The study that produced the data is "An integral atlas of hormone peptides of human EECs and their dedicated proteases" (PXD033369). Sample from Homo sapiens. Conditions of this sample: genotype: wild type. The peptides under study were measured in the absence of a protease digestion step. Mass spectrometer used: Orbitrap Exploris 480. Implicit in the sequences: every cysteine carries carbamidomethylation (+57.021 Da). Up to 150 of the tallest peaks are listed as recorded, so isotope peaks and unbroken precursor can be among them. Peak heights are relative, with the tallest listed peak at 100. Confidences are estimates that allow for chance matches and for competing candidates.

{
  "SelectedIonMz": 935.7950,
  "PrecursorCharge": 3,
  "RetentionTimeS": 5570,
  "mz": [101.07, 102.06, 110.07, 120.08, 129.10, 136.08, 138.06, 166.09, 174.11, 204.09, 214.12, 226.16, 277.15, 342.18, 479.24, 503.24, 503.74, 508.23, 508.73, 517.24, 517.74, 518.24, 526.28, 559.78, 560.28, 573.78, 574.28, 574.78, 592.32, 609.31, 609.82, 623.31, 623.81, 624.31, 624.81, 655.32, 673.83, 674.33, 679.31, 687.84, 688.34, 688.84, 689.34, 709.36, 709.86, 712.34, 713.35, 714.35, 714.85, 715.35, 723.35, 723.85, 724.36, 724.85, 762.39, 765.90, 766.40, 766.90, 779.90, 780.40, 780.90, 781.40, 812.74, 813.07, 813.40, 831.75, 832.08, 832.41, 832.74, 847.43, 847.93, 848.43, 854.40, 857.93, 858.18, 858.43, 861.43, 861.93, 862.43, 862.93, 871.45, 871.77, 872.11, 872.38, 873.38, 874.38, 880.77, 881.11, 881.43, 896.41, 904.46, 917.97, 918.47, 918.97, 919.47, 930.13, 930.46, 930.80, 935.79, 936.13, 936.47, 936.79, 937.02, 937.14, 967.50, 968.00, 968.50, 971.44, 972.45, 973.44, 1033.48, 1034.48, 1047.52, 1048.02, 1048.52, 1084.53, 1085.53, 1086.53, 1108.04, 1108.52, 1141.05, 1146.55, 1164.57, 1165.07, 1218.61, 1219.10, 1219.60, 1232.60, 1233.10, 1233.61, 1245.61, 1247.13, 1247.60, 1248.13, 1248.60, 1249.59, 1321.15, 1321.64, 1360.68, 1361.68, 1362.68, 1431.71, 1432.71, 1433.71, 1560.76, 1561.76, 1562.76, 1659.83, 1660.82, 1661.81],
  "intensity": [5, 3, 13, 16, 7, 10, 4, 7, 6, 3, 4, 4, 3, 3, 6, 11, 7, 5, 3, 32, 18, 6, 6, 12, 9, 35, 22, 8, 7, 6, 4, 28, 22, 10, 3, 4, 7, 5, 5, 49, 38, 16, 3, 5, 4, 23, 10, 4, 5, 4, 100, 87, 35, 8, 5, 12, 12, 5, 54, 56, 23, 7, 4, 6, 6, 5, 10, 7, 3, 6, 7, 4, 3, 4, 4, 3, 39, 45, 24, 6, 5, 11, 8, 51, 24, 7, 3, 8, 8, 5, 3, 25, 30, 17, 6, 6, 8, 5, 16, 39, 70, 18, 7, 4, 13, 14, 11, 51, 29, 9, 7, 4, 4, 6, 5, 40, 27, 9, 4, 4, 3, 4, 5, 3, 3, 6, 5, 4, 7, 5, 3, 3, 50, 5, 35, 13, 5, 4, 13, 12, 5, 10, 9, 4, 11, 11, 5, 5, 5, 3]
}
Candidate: VNQHLCGSHLVEALYLVCGERGFF
Est. probability: 99%
Mods: only the fixed ones
Chemical formula: C125H189N35O35S2
Error: +3.7 ppm
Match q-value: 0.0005
Order taken from the database: V1-N2, C6-S8, G22-F23
Matched peaks:
- Q immonium, 101.07
- E immonium, 102.06
- H immonium, 110.07
- F immonium, 120.08
- Y immonium, 136.08
- y1, 166.09
- b2, 214.12
- internal LY, 277.15
- b3, 342.18
- b4, 479.24
- b9-H2O++, 508.23
- b9-H2O++ 13C, 508.73
- b9++, 517.24
- b9++ 13C, 517.74
- b9++ 13C2, 518.24
- y4, 526.28
- b10++, 573.78
- b10++ 13C, 574.28
- b10++ 13C2, 574.78
- b5, 592.32
- b11++, 623.31
- b11++ 13C, 623.81
- b11++ 13C2, 624.31
- b11++ 13C3, 624.81
- y5, 655.32
- b12++, 687.84
- b12++ 13C, 688.34
- b12++ 13C2, 688.84
- b12++ 13C3, 689.34
- y6, 712.34
- y6 13C, 713.35
- y6 13C2, 714.35
- b13-NH3++, 714.85
- b13-NH3++ 13C, 715.35
- b13++, 723.35
- b13++ 13C, 723.85
- b13++ 13C2, 724.36
- b13++ 13C3, 724.85
- b14++, 779.90
- b14++ 13C, 780.40
- b14++ 13C2, 780.90
- b14++ 13C3, 781.40
- b15++, 861.43
- b15++ 13C, 861.93
- b15++ 13C2, 862.43
- b15++ 13C3, 862.93
- y7, 872.38
- y7 13C, 873.38
- y7 13C2, 874.38
- b8, 896.41
- b16++, 917.97
- b16++ 13C, 918.47
- b16++ 13C2, 918.97
- b16++ 13C3, 919.47
- p-NH3+++, 930.13
- p-NH3+++ 13C, 930.46
- p-NH3+++ 13C2, 930.80
- p+++, 935.79
- p+++ 13C, 936.13
- p+++ 13C2, 936.47
- b17++, 967.50
- b17++ 13C, 968.00
- b17++ 13C2, 968.50
- y8, 971.44
- y8 13C, 972.45
- y8 13C2, 973.44
- b18++, 1047.52
- b18++ 13C, 1048.02
- b18++ 13C2, 1048.52
- y9, 1084.53
- y9 13C, 1085.53
- y9 13C2, 1086.53
- b10, 1146.55
- b21++, 1218.61
- b21++ 13C, 1219.10
- b21++ 13C2, 1219.60
- y21++, 1232.60
- y21++ 13C, 1233.10
- y21++ 13C2, 1233.61
- b11, 1245.61
- y10, 1247.60
- y10 13C, 1248.60
- y10 13C2, 1249.59
- y11, 1360.68
- y11 13C, 1361.68
- y11 13C2, 1362.68
- y12, 1431.71
- y12 13C, 1432.71
- y12 13C2, 1433.71
- y13, 1560.76
- y13 13C, 1561.76
- y13 13C2, 1562.76
- y14, 1659.83
- y14 13C, 1660.82